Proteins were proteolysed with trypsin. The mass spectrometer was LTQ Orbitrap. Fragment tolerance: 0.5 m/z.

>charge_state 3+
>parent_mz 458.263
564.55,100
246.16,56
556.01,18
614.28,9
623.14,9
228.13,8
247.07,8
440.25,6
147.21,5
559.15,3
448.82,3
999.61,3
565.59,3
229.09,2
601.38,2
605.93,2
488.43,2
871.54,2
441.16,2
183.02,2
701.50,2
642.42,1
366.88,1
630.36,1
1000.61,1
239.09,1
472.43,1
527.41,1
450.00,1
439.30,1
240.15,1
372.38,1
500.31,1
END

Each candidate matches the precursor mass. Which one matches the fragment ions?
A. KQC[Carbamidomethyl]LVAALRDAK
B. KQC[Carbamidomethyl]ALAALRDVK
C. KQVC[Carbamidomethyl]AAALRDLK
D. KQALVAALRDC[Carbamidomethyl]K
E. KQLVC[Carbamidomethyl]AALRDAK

B; KQC[Carbamidomethyl]ALAALRDVK.

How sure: high, 99%
Fragment ions:
- b10²⁺, 564.55
- y2, 246.16
- b11²⁺ or y11-H2O²⁺, 614.28
- y11²⁺, 623.14
- y2-H2O, 228.13
- y1, 147.21
- y10²⁺, 559.15
- b5, 601.38
- b4, 488.43
- y6, 701.50